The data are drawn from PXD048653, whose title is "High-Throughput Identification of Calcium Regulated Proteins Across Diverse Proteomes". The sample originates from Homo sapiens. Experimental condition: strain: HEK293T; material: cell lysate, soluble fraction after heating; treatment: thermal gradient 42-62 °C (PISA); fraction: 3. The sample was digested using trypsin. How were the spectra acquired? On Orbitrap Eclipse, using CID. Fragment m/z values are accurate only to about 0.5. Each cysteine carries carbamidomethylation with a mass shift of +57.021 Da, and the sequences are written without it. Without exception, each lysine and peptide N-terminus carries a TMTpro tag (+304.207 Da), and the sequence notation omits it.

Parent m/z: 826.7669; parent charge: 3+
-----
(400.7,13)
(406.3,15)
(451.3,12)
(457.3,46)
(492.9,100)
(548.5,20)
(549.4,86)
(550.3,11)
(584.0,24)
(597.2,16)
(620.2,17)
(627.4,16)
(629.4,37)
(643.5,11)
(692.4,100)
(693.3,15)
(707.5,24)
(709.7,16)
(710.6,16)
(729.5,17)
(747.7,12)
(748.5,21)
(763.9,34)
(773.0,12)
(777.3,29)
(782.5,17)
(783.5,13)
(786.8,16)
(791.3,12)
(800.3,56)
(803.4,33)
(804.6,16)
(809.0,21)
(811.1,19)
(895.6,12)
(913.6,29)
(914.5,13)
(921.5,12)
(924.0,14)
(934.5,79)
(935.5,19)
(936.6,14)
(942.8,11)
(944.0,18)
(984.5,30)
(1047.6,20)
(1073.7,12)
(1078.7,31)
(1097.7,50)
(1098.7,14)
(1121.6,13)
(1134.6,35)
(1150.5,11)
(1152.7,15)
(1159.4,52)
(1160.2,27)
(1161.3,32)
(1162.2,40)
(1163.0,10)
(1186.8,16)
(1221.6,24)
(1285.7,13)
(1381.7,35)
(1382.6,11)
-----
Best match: no reliable match
Neutral mass: 2477.279 Da